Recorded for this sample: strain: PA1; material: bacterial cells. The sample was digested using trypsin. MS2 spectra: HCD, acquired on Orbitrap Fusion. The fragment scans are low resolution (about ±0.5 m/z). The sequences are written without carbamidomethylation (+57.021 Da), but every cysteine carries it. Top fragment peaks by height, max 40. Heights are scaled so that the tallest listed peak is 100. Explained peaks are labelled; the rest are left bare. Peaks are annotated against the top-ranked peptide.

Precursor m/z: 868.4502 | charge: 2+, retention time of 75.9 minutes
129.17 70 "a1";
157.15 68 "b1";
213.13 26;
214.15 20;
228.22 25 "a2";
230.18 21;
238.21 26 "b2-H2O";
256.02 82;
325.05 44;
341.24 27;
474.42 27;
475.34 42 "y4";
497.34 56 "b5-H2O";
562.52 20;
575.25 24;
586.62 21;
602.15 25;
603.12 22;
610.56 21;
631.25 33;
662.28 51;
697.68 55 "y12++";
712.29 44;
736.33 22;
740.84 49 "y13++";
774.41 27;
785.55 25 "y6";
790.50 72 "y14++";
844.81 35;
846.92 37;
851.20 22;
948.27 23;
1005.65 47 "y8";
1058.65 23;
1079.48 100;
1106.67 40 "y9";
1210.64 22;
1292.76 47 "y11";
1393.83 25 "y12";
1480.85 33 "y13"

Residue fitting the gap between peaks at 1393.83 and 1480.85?
The spacing of 87.02 matches serine (S), whose residue mass is 87.03.

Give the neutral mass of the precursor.
It comes to 1734.886 Da, via (m/z − 1.00728) × 2.

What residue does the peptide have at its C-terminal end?
Lysine, symbol K.

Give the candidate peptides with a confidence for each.
1. (carb)-LVSTADTGYFYVTKK: probable

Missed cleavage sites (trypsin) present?
The chain stayed uncut after K14, which makes 1.